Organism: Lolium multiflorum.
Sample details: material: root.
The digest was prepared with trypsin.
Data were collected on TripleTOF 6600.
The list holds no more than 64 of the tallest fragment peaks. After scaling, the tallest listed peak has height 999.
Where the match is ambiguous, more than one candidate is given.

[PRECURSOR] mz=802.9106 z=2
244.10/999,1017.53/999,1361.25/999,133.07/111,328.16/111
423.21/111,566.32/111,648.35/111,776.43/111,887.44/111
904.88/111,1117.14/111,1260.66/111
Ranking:
1. DQTGSVIQQATETVK: 90%
PTMs: none
Chemical formula: C66H113N19O27
Calculated monoisotopic mass: 1603.8053 Da
Precursor mass error: +0.8 ppm
From protein: Uncharacterized protein (QYE76_016251, A0AAD8U9M2)
Taxon: Lolium multiflorum
Order not shown by the fragments: D1-Q2, G4-V6, I7-Q8, A10-K15
Fragment assignments:
ion	m/z
b2	244.10
int QQA	328.16
y6	648.35
y7	776.43
y8-NH3	887.44
y9	1017.53
y12	1260.66